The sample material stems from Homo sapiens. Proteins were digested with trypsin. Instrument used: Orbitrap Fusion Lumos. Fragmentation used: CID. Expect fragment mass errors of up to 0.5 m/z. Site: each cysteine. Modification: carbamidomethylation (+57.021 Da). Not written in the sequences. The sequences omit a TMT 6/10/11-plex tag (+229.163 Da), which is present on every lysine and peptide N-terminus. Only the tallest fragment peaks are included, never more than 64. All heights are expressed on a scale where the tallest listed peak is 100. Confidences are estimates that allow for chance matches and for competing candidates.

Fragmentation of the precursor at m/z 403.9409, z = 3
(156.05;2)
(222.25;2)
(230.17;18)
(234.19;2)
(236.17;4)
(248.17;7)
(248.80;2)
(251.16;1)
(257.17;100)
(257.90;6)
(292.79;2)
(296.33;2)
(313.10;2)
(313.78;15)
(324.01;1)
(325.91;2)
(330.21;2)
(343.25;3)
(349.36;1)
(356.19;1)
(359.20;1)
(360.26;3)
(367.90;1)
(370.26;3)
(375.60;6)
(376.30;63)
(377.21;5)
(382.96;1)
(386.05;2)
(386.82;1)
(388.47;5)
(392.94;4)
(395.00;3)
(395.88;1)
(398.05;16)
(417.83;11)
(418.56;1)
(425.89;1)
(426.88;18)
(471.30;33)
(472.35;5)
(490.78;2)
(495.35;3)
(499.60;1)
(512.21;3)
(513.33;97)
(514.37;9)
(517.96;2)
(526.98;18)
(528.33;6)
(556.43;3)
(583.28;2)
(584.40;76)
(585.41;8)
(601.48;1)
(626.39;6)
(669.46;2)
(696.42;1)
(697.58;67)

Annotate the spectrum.
376.30 = y1, 584.40 = y3, 626.39 = b4, 313.78 = b4++, 417.83 = b6++, 513.33 = y2 or b3, 697.58 = b5 or y4, 398.05 = precursor-H2O+++, 377.21 = y1 13C, 585.41 = y3 13C

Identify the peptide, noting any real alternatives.
VIALAHK
ID confidence: high, 95%

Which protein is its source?
Probable cation-transporting ATPase 13A5 (ATP13A5, Q4VNC0), residues 657 to 663.

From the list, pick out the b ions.
b4 and b6.

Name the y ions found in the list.
y1 and y3.

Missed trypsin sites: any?
None.